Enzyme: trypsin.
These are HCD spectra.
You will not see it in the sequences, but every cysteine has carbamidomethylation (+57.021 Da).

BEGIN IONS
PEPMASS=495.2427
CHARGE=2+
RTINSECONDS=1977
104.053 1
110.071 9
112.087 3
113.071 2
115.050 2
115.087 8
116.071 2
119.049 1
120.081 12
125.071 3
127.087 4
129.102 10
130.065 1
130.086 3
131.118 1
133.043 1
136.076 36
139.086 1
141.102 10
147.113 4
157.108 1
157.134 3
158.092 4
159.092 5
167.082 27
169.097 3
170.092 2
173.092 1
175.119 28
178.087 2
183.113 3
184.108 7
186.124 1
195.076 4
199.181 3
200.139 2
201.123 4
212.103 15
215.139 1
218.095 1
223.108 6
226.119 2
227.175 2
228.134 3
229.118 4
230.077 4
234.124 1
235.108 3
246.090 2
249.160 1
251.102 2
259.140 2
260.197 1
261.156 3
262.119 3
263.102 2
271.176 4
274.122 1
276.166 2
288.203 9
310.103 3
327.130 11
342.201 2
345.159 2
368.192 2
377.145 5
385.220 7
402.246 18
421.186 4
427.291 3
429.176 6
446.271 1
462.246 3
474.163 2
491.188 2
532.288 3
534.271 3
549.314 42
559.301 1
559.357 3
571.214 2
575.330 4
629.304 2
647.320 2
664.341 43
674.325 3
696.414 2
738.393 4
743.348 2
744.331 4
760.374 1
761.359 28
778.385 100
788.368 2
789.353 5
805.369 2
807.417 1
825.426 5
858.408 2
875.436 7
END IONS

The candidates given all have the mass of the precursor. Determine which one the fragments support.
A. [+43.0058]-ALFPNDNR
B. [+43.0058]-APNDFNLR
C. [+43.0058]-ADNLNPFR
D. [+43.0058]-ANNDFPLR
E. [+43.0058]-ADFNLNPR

[+43.0058]-APNDFNLR, candidate B. Matched b and y ions per candidate: 4 for A, 9 for B, 4 for C, 4 for D and 6 for E.

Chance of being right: 99%
Marked peaks:
y6: 778.385
y5: 664.341
y4: 549.314
y1: 175.119
y6-NH3: 761.359
y3: 402.246
b2: 212.103
imm F: 120.081
internal-PND: 327.130
y2: 288.203
y7: 875.436
a2: 184.108
y3-NH3: 385.220
internal-NDF: 377.145
y1-NH3: 158.092
y2-NH3: 271.176
internal-ND: 230.077
internal-DF-CO: 235.108
y4-NH3: 532.288
internal-FN: 262.119
internal-NL: 228.134
imm R-NH3: 112.087
internal-NL-CO: 200.139
b1: 115.050
internal-NDFN: 491.188
y7-NH3: 858.408
y5-NH3: 647.320
b5-NH3: 571.214
internal-DF: 263.102
internal-FN-CO: 234.124
y6-H2O: 760.374
y1-H2O: 157.108